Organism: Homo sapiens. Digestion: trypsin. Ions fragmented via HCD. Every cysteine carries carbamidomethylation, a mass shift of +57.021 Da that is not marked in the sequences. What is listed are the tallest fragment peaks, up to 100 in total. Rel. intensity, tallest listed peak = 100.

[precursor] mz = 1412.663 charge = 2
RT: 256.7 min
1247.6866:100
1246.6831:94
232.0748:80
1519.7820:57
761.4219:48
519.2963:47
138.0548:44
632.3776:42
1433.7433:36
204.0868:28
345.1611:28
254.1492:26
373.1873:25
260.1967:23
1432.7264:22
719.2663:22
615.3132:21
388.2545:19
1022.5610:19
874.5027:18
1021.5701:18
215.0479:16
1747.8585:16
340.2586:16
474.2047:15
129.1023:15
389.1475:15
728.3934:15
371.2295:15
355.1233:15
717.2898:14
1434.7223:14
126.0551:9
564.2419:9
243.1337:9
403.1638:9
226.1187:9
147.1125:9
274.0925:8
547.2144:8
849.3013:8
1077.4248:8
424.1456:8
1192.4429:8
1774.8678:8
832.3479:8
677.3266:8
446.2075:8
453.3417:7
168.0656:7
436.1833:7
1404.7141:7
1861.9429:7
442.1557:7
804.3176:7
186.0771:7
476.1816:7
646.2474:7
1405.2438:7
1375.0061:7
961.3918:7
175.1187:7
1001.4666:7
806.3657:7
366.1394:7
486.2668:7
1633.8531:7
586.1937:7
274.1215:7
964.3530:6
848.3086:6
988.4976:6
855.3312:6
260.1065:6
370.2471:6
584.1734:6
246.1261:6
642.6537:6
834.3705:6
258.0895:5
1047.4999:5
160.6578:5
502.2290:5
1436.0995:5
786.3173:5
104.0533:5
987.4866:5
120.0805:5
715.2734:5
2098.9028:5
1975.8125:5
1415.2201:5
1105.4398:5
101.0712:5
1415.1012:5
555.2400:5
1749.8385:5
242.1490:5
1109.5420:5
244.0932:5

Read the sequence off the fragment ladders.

A precursor at m/z 1412.663 with charge 2+ means a neutral mass of 2823.311 Da.

From the C-terminus, the y series, with water plus one proton (19.018) as its origin:
y1 147.1125: +128.0947 = K
y2 260.1967: +113.0842 = L/I
y3 388.2545: +128.0578 = Q
y4 519.2963: +131.0418 = M
y5 632.3776: +113.0813 = L/I
y6 761.4219: +129.0443 = E
y7 874.5027: +113.0808 = L/I
y8 1021.5701: +147.0674 = F
y10 1246.6831: +225.1130 = perhaps P + Q (order unknown)
y 1519.7820: +273.0989 = perhaps C(+57.02) + L/I, or S + W (order unknown)
Remaining mass between the last y ion and MH+: 1304.54 = a stretch of undetermined residues

b series (read from the N-terminus; start 1.007, a proton):
b2 232.0748: +231.0675 = perhaps A + C(+57.02) (order unknown)
b3 345.1611: +113.0863 = L/I
b4 474.2047: +129.0436 = E
b6 646.2474: +172.0427 = perhaps D + G (order unknown)
b7 717.2898: +71.0424 = A
b8 804.3176: +87.0278 = S
b9 964.3530: +160.0354 = C(+57.02)
b10 1077.4248: +113.0718 = L/I
b11 1192.4429: +115.0181 = D

b 1192.4429 plus y 1519.7820 differs from the neutral mass plus two protons by 113.10 = L/I

So far the sequence reads [231.0675 Da]LE[172.0427 Da]ASCLDL[273.0989 Da][225.1130 Da]FLELMQLK, with masses in place of the unread parts. Any L could be I.

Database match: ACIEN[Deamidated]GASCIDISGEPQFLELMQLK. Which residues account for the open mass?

AC[Carbamidomethyl] weighs 231.068, for the gap of 231.0675.
N[Deamidated]G weighs 172.048, for the gap of 172.0427.
SGE weighs 273.096, for the gap of 273.0989.
PQ weighs 225.111, for the gap of 225.1130.
Total: 2823.313 Da calculated, 2823.311 Da from the precursor.

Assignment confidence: 0.99
Fragment assignments: 101.0712 -> immonium Q | 104.0533 -> immonium M | 120.0805 -> immonium F | 129.1023 -> y_1-18 | 147.1125 -> y_1 | 226.1187 -> internal PQ | 232.0748 -> b_2 | 242.1490 -> internal QL | 243.1337 -> internal IE | 244.0932 -> internal N[Deamidated]GA | 246.1261 -> internal CI-28 | 260.1065 -> internal MQ | 260.1967 -> y_2 | 274.1215 -> internal CI | 345.1611 -> b_3 | 370.2471 -> y_3-18 | 371.2295 -> y_3-17 | 373.1873 -> internal PQF | 388.2545 -> y_3 | 389.1475 -> internal CID | 403.1638 -> internal CIE | 446.2075 -> a_4 | 474.2047 -> b_4 | 476.1816 -> internal SCID | 486.2668 -> internal PQFL | 502.2290 -> internal CIDI | 519.2963 -> y_4 | 615.3132 -> internal PQFLE | 632.3776 -> y_5 | 646.2474 -> b_6 | 717.2898 -> b_7 | 728.3934 -> internal PQFLEL | 761.4219 -> y_6 | 786.3173 -> b_8-18 | 804.3176 -> b_8 | 874.5027 -> y_7 | 964.3530 -> b_9 | 1021.5701 -> y_8 | 1077.4248 -> b_10 | 1109.5420 -> y_20-18^2 | 1192.4429 -> b_11 | 1246.6831 -> y_10 | 1247.6866 -> y_10 M+1 | 1519.7820 -> y_13